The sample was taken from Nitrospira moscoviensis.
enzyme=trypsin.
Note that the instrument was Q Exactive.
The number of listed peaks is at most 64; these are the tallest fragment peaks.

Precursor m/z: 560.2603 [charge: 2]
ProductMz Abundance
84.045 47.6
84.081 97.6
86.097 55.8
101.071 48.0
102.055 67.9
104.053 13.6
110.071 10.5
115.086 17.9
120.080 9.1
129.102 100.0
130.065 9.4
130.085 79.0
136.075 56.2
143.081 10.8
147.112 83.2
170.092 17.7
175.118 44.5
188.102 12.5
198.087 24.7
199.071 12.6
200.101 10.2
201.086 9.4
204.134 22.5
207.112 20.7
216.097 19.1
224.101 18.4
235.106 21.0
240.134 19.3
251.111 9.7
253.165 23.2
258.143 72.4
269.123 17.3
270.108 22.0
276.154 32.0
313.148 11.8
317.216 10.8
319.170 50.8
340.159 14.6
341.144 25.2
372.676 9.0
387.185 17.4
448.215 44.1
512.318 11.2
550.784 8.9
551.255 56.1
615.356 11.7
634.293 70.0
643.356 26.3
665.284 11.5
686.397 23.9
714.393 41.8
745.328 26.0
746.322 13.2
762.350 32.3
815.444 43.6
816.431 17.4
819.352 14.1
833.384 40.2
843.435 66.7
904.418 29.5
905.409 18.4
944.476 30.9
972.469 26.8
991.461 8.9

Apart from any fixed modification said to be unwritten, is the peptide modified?
Modifications to report: none.

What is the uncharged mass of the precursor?
Applying (m/z − 1.00728) × 2 yields 1118.506 Da.

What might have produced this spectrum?
QSAAQWEGSR - 99%

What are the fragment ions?
84.045 is imm(E-H2O) | 101.071 is a1 | 102.055 is imm(E) | 175.118 is y1 | 188.102 is a2 | 198.087 is b2-H2O | 199.071 is b2-NH3 | 216.097 is b2 | 269.123 is b3-H2O | 270.108 is b3-NH3 | 319.170 is y3 | 340.159 is b4-H2O | 341.144 is b4-NH3 | 372.676 is y6-H2O^2+ | 448.215 is y4 | 551.255 is parent-H2O^2+ | 634.293 is y5 | 745.328 is y6-NH3 | 762.350 is y6 | 833.384 is y7 | 904.418 is y8 | 991.461 is y9

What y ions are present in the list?
y1, y3, y4, y5, y6, y7, y8 and y9.

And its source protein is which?
Uncharacterized protein (NITMOv2_0261, A0A0K2G6Z1), residues 21 to 30.